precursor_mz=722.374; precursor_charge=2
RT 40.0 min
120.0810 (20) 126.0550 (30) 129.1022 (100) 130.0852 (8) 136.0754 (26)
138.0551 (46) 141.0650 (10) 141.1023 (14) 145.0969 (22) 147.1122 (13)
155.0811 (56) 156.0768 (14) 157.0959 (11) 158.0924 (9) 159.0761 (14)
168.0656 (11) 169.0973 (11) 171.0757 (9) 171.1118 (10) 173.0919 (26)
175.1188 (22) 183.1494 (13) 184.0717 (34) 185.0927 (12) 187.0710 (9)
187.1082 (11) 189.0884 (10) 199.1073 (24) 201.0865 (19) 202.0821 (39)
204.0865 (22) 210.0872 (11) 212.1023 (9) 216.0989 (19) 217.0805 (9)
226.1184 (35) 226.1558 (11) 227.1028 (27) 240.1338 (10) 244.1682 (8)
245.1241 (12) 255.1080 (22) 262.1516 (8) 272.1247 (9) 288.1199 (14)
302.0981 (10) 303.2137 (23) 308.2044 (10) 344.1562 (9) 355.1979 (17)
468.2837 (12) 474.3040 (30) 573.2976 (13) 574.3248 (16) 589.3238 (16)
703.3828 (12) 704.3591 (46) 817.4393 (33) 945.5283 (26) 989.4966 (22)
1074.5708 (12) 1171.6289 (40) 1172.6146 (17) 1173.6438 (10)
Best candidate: GGSAPEKIDDIVSR (0.50); GGSAPEKLDDIVSR (0.50)
Leucine and isoleucine cannot be told apart here.
Fragment matches (first sequence):
120.0810 (20)[unassigned] 126.0550 (30)[unassigned] 129.1022 (100)[unassigned] 130.0852 (8)[unassigned] 136.0754 (26)[unassigned]
138.0551 (46)[unassigned] 141.0650 (10)[unassigned] 141.1023 (14)[unassigned] 145.0969 (22)[unassigned] 147.1122 (13)[unassigned]
155.0811 (56)[unassigned] 156.0768 (14)[unassigned] 157.0959 (11)[unassigned] 158.0924 (9)[y1-NH3] 159.0761 (14)[unassigned]
168.0656 (11)[unassigned] 169.0973 (11)[unassigned] 171.0757 (9)[unassigned] 171.1118 (10)[unassigned] 173.0919 (26)[unassigned]
175.1188 (22)[y1] 183.1494 (13)[unassigned] 184.0717 (34)[b3-H2O] 185.0927 (12)[unassigned] 187.0710 (9)[unassigned]
187.1082 (11)[unassigned] 189.0884 (10)[unassigned] 199.1073 (24)[unassigned] 201.0865 (19)[unassigned] 202.0821 (39)[b3]
204.0865 (22)[unassigned] 210.0872 (11)[unassigned] 212.1023 (9)[unassigned] 216.0989 (19)[internal-GSA] 217.0805 (9)[unassigned]
226.1184 (35)[unassigned] 226.1558 (11)[unassigned] 227.1028 (27)[unassigned] 240.1338 (10)[unassigned] 244.1682 (8)[unassigned]
245.1241 (12)[y2-NH3] 255.1080 (22)[b4-H2O] 262.1516 (8)[y2] 272.1247 (9)[unassigned] 288.1199 (14)[unassigned]
302.0981 (10)[unassigned] 303.2137 (23)[unassigned] 308.2044 (10)[unassigned] 344.1562 (9)[unassigned] 355.1979 (17)[internal-PEK]
468.2837 (12)[internal-PEKI] 474.3040 (30)[y4] 573.2976 (13)[unassigned] 574.3248 (16)[unassigned] 589.3238 (16)[y5]
703.3828 (12)[unassigned] 704.3591 (46)[y6] 817.4393 (33)[y7] 945.5283 (26)[y8] 989.4966 (22)[unassigned]
1074.5708 (12)[y9] 1171.6289 (40)[y10] 1172.6146 (17)[unassigned] 1173.6438 (10)[unassigned]

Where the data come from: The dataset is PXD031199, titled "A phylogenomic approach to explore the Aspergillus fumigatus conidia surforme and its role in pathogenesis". Experimental condition: material: conidial surface peptides (trypsin shaving); medium: potato dextrose agar. Cleaved with trypsin. For these measurements the instrument was Q Exactive HF.